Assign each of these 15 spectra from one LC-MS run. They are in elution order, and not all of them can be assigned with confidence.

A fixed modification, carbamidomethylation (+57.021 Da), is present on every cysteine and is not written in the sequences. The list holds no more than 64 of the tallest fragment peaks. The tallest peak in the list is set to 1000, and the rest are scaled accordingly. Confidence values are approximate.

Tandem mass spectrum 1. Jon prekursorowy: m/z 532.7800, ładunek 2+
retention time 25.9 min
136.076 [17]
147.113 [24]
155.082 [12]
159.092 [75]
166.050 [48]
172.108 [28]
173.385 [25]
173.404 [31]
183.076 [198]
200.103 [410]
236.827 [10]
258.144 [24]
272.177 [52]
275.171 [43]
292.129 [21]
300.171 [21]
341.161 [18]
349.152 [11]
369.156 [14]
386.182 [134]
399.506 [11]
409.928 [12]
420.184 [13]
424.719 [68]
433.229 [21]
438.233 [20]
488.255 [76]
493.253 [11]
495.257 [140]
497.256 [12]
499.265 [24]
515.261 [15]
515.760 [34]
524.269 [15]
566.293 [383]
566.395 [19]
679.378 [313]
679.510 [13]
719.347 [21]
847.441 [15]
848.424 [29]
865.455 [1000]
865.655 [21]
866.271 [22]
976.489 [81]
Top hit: AQWIAGYQK - 99%
Explained peaks: 136.076 is imm(Y); 147.113 is y1+; 159.092 is imm(W); 172.108 is a2+; 183.076 is b2-NH3+; 200.103 is b2+; 258.144 is y2-NH3+; 272.177 is int. WI-CO; 275.171 is y2+; 292.129 is int. YQ; 300.171 is int. WI; 349.152 is int. GYQ; 369.156 is b3-NH3+; 386.182 is b3+; 420.184 is int. AGYQ; 424.719 is y7-NH3++; 433.229 is y7++; 438.233 is y3+; 495.257 is y4+; 497.256 is y8++; 499.265 is b4+; 524.269 is precursor-NH3++; 566.293 is y5+; 679.378 is y6+; 848.424 is y7-NH3+; 865.455 is y7+; 976.489 is y8-NH3+

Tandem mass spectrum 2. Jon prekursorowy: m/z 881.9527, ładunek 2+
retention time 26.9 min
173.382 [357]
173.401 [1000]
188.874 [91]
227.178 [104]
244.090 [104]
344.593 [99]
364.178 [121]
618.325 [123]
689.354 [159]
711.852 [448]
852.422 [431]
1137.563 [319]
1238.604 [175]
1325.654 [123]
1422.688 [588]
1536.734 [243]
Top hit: IINPSTGEVYATSPASR - 99%
Explained peaks: 227.178 is b2+; 618.325 is y6+; 689.354 is y7+; 711.852 is y14++; 852.422 is y8+; 1137.563 is y11+; 1238.604 is y12+; 1325.654 is y13+; 1422.688 is y14+; 1536.734 is y15+

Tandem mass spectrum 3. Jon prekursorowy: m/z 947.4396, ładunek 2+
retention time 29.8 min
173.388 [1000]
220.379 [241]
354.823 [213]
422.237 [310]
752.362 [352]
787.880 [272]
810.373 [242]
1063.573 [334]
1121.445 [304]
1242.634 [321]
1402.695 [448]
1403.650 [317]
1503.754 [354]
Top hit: TSMATCGYETIKEFQK - 90%
Explained peaks: 422.237 is y3+; 752.362 is y12++; 787.880 is y13++; 1242.634 is y10+

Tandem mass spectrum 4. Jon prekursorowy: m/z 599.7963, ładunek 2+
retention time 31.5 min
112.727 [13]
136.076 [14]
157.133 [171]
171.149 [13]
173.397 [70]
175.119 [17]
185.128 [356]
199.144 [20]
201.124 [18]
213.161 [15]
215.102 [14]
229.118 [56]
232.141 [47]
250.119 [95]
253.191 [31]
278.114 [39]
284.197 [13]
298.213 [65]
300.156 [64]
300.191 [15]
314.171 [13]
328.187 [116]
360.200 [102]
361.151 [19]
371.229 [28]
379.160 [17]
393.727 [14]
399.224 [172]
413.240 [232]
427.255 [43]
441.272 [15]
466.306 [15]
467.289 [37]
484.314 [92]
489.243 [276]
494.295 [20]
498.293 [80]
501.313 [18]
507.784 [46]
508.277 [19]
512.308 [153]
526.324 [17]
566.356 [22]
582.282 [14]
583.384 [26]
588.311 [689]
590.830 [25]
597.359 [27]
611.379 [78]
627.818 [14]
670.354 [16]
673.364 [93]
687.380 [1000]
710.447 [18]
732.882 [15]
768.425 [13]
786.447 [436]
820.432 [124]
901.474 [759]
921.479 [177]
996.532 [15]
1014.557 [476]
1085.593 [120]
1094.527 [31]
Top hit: NYTFGDLNVR - 90%
Explained peaks: 136.076 is imm(Y); 175.119 is y1+; 250.119 is a2+; 278.114 is b2+; 361.151 is b3-H2O+; 379.160 is b3+; 501.313 is y4+; 673.364 is y6+; 820.432 is y7+; 921.479 is y8+
Apparently also in the isolation window: LALDVVVEQGR, charge 2, m/z 599.84; its peaks: 185.128 is b2+; 232.141 is y2+; 298.213 is b3+; 360.200 is y3+; 413.240 is b4+; 489.243 is y4+; 512.308 is b5+; 588.311 is y5+; 611.379 is b6+; 687.380 is y6+; 710.447 is b7+; 786.447 is y7+; 901.474 is y8+; 1014.557 is y9+; 1085.593 is y10+

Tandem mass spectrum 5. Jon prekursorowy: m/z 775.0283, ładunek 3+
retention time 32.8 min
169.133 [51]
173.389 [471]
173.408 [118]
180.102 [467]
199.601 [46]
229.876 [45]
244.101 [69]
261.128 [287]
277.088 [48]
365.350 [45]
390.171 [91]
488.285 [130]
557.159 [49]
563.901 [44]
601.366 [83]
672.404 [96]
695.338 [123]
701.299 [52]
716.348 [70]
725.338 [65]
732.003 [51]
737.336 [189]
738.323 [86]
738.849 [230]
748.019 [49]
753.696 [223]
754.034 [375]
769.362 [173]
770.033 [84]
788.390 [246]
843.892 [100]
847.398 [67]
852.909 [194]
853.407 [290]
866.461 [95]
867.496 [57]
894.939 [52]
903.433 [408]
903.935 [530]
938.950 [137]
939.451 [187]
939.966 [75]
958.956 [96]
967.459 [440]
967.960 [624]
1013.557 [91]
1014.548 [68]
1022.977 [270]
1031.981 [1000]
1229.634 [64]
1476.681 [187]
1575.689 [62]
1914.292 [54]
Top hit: LM[Oxidation]EGATEVSCSEFGHAIAERI - 99%
Explained peaks: 261.128 is b2+; 277.088 is int. M[Oxidation]E; 390.171 is b3+; 488.285 is y4+; 601.366 is y5+; 672.404 is y6+; 695.338 is y12++; 737.336 is y20+++; 738.849 is y13++; 753.696 is precursor-CH4SO+++; 754.034 is precursor-CH4SO+++ iso1; 769.362 is precursor-NH3+++; 788.390 is y14++; 843.892 is y15-H2O++; 847.398 is b8+; 852.909 is y15++; 853.407 is y15++ iso1; 903.433 is y16++; 903.935 is y16++ iso1; 938.950 is y17++; 939.451 is y17++ iso1; 958.956 is y18-NH3++; 967.459 is y18++; 967.960 is y18++ iso1; 1013.557 is y9+; 1022.977 is y19-H2O++; 1031.981 is y19++; 1229.634 is y11+; 1476.681 is y13+

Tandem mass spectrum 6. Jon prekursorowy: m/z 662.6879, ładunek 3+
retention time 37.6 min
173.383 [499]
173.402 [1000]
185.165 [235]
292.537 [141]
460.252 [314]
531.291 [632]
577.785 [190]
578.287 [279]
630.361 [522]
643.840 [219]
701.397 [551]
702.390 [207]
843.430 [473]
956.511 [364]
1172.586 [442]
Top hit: RLTDEDLLSELAVASPTR - 90%
Explained peaks: 460.252 is y4+; 531.291 is y5+; 578.287 is b10-NH3++; 630.361 is y6+; 701.397 is y7+; 843.430 is b7+; 956.511 is b8+; 1172.586 is b10+

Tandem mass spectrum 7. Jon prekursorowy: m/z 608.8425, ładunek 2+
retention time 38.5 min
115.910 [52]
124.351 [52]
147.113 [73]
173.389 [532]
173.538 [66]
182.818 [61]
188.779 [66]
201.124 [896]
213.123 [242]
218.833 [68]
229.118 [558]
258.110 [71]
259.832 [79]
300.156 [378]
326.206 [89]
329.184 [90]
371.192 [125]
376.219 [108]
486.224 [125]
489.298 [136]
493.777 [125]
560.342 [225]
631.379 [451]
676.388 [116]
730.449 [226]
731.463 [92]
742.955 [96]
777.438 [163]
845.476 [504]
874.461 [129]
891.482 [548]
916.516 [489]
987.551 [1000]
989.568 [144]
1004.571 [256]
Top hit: [Acetyl]-AVINTTSDLLK - 99%
Explained peaks: 147.113 is y1+; 213.123 is b2+; 326.206 is b3+; 329.184 is int. INT; 493.777 is y9-H2O++; 676.388 is y6+; 777.438 is y7+; 874.461 is y8-NH3+; 891.482 is y8+; 987.551 is y9-NH3+; 1004.571 is y9+
Apparently also in the isolation window: DIAADVAAITGAK, charge 2, m/z 608.33; its peaks: 229.118 is b2+; 300.156 is b3+; 371.192 is b4+; 376.219 is y4+; 560.342 is y6+; 631.379 is y7+; 730.449 is y8+; 845.476 is y9+; 916.516 is y10+

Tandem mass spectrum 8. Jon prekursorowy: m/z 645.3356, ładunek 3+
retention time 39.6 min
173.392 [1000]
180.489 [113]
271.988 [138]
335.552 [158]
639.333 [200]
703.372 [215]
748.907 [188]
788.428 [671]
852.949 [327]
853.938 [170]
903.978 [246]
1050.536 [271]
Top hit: GATEGLIEIADTVTEMRK - 60%
Explained peaks: 639.333 is precursor-H2O+++; 703.372 is y12++; 788.428 is y14++; 852.949 is y15++; 1050.536 is y9+

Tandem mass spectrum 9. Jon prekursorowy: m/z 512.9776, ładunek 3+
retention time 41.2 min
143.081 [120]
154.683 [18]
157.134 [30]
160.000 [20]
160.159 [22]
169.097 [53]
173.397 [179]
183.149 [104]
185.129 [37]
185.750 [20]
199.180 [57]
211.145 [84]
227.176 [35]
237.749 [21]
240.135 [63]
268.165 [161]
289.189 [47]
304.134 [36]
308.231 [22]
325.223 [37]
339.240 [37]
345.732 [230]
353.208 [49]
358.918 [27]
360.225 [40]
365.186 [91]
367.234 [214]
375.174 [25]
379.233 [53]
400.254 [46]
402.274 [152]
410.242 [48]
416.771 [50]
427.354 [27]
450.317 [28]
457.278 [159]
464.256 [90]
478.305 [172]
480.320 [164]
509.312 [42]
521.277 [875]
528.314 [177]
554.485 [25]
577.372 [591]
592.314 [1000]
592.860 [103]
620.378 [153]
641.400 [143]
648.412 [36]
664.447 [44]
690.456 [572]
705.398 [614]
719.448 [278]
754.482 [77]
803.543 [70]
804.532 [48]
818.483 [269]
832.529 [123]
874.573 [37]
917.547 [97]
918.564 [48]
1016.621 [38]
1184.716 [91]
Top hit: AAPIPAVVILAGVM[Oxidation]AK - 99%
Explained peaks: 143.081 is b2+; 157.134 is int. LA-CO; 169.097 is int. AP; 183.149 is int. PI-CO; 185.129 is int. LA; 199.180 is int. IL-CO; 211.145 is int. PI; 227.176 is int. IL; 240.135 is b3+; 268.165 is int. PAV; 304.134 is int. GVM[Oxidation]; 353.208 is y7++; 365.186 is y3+; 367.234 is int. PAVV; 379.233 is int. APIP; 400.254 is y4-CH4SO+; 457.278 is y5-CH4SO+; 464.256 is y4+; 478.305 is int. PIPAV; 480.320 is int. PAVVI; 521.277 is y5+; 528.314 is y6-CH4SO+; 577.372 is int. PIPAVV; 592.314 is y6+; 592.860 is y12++; 620.378 is b7+; 641.400 is y7-CH4SO+; 705.398 is y7+; 719.448 is b8+; 754.482 is y8-CH4SO+; 804.532 is a9+; 818.483 is y8+; 832.529 is b9+; 917.547 is y9+; 1016.621 is y10+; 1184.716 is y12+

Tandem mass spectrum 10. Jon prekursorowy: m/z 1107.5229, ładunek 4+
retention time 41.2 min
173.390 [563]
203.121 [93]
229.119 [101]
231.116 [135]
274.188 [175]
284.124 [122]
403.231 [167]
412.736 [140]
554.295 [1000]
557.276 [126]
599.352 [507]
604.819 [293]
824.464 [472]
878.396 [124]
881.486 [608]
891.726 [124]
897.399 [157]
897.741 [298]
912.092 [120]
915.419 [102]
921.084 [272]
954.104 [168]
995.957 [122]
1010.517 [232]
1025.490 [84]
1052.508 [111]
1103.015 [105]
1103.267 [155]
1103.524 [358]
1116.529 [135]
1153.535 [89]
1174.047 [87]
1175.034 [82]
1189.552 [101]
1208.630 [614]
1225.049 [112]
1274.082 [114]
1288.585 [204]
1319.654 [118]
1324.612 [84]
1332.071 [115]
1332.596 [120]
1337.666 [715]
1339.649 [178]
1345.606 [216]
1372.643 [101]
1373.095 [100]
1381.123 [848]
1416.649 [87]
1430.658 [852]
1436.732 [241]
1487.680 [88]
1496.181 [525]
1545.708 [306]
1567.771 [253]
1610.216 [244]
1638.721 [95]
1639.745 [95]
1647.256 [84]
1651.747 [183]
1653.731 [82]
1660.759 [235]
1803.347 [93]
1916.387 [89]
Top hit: VDVGWSEAPEAHHWELFLQDNDGGAVMVETPEGPQPVEVR - 99%
Explained peaks: 203.121 is int. VM-CO; 229.119 is int. VE; 231.116 is int. VM; 274.188 is y2+; 284.124 is int. PEG; 403.231 is y3+; 412.736 is y7++; 554.295 is y10++; 557.276 is b5+; 599.352 is y5+; 604.819 is y11++; 824.464 is y7+; 878.396 is b23+++; 881.486 is y8+; 897.399 is b24+++; 897.741 is b24+++ iso1; 921.084 is b25+++; 954.104 is b26+++; 995.957 is b17++; 1010.517 is y9+; 1052.508 is b18++; 1103.015 is precursor-H2O++++; 1103.267 is precursor-NH3++++; 1103.524 is precursor-NH3++++ iso1; 1116.529 is b19++; 1153.535 is y22-H2O++; 1174.047 is b20++; 1208.630 is y11+; 1288.585 is b22++; 1319.654 is y12-H2O+; 1337.666 is y12+; 1345.606 is b24++; 1381.123 is b25++; 1430.658 is b26++; 1436.732 is y13+; 1487.680 is b27-NH3++; 1496.181 is b27++; 1545.708 is b28++; 1567.771 is y14+; 1610.216 is b29++; 1651.747 is b30-H2O++; 1660.759 is b30++

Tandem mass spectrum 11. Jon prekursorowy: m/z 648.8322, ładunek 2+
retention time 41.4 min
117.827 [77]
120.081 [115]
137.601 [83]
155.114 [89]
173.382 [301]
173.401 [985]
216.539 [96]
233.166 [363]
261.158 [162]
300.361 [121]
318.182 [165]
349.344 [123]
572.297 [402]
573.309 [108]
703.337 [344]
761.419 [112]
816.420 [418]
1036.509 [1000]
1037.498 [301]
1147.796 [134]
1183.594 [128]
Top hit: LFGYLMPNWR - 99%
Explained peaks: 120.081 is imm(F); 233.166 is a2+; 261.158 is b2+; 318.182 is b3+; 572.297 is y4+; 703.337 is y5+; 816.420 is y6+; 1036.509 is y8+

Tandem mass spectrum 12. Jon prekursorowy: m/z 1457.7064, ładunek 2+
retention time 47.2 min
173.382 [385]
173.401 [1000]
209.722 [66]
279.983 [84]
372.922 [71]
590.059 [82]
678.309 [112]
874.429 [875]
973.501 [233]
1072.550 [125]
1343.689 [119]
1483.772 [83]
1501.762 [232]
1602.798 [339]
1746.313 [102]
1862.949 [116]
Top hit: TDLYLADEMFITGTAAEVVPVSSVDDR - 90%
Explained peaks: 678.309 is y6+; 874.429 is y8+; 973.501 is y9+; 1072.550 is y10+; 1343.689 is y13+; 1501.762 is y15+; 1602.798 is y16+; 1862.949 is y18+

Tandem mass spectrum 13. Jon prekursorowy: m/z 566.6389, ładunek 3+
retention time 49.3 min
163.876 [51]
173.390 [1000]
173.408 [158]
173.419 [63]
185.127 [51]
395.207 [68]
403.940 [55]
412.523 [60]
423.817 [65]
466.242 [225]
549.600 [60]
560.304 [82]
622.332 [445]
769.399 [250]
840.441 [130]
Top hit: VDFIALAQAFGVAGYR - 90%
Explained peaks: 185.127 is int. IA; 395.207 is y3+; 466.242 is y4+; 622.332 is y6+; 769.399 is y7+; 840.441 is y8+

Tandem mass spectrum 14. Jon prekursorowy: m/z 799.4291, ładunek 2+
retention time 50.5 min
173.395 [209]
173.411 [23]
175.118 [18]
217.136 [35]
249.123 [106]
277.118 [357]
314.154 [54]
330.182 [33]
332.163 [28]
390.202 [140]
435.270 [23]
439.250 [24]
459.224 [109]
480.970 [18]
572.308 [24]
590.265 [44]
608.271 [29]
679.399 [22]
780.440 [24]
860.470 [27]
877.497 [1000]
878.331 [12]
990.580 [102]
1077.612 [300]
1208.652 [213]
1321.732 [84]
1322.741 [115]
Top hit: FEIMSIPTLMLFR - 99%
Explained peaks: 175.118 is y1+; 249.123 is a2+; 277.118 is b2+; 314.154 is int. IMS-H2O; 332.163 is int. IMS; 390.202 is b3+; 435.270 is y3+; 439.250 is y7++; 590.265 is b5-H2O+; 608.271 is b5+; 679.399 is y5+; 780.440 is y6+; 860.470 is y7-NH3+; 877.497 is y7+; 990.580 is y8+; 1077.612 is y9+; 1208.652 is y10+; 1321.732 is y11+; 1322.741 is y11+ iso1

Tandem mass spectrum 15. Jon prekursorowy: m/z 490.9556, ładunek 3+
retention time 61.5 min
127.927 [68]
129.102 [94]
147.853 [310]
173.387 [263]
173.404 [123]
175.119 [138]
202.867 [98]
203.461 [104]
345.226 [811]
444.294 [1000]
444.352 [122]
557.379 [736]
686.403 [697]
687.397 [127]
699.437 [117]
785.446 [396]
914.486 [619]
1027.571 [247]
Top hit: IKVSEEVEIVGLR - 90%
Explained peaks: 175.119 is y1+; 345.226 is y3+; 444.294 is y4+; 557.379 is y5+; 785.446 is b7+; 914.486 is b8+; 1027.571 is b9+

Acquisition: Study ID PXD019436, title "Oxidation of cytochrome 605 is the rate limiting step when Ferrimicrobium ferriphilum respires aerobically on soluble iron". The analysed material came from Ferrimicrobium acidiphilum DSM 19497. Experimental condition: run type: fraction series; strain: DSM 19497; material: cells; fraction: basic reverse phase fraction 09. Proteins were digested with trypsin. The fragmentation method was HCD, and the measurements were made on Orbitrap Fusion.